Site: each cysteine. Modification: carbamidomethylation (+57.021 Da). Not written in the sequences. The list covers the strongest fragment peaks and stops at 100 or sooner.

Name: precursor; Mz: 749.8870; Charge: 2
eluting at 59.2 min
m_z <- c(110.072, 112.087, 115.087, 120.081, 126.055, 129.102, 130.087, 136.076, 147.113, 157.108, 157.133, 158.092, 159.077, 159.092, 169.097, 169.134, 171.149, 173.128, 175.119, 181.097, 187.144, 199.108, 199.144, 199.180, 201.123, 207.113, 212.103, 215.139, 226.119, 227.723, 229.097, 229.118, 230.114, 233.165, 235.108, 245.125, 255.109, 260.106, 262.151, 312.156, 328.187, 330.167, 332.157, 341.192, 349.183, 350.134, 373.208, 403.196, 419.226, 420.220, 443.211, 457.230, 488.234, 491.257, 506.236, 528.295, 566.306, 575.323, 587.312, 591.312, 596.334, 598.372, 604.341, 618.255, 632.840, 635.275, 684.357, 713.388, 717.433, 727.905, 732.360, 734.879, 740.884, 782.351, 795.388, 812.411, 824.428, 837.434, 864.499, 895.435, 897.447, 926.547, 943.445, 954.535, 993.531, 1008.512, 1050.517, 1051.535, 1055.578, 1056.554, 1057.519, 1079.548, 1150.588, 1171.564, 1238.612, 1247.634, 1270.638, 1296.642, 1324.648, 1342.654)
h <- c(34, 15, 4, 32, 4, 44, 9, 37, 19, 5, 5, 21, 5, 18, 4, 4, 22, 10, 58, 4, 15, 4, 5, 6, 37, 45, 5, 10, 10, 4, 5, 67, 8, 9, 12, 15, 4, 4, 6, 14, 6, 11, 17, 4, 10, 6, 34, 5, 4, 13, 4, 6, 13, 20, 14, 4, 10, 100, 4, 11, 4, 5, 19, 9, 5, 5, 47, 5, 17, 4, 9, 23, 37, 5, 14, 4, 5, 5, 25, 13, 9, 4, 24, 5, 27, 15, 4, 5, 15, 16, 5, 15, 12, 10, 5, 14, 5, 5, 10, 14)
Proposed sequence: SFDREFLLAASSR (99%)
Chemical formula: C66H103N19O21
Calculated monoisotopic mass: 1497.7576 Da
Precursor mass error: +1.2 ppm
Intensity explained: 46%
Bonds covered: 11 of 12
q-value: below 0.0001
Protein: Dipeptidyl-peptidase (MXAN_2498, Q1D9F6)
Species: Myxococcus xanthus
Precursor neutral mass: 1497.759 Da
Peak annotations: 112.087 imm. R-17 | 120.081 imm. F | 157.108 y1-18 | 158.092 y1-17 | 159.077 internal AS | 175.119 y1 | 207.113 a2 | 212.103 internal AAS-18 | 230.114 internal AAS | 235.108 b2 | 245.125 y2-17 | 262.151 y2 | 332.157 y3-17 | 349.183 y3 | 350.134 b3 | 403.196 y4-17 | 420.220 y4 | 488.234 b4-18 | 491.257 y5 | 506.236 b4 | 575.323 y10^2 | 587.312 y6-17 | 604.341 y6 | 618.255 b5-17 | 632.840 y11^2 | 635.275 b5 | 717.433 y7 | 740.884 precursor-18^2 | 782.351 b6 | 864.499 y8 | 895.435 b7 | 993.531 y9 | 1008.512 b8 | 1079.548 b9 | 1150.588 b10 | 1247.634 y11-17 | 1324.648 b12

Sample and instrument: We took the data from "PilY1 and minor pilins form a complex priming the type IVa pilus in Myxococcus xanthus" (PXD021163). Material from Myxococcus xanthus DK 1622 was analysed. Conditions of this sample: strain: DK1622 derivative. Enzyme: trypsin. Spectrometer: Q Exactive.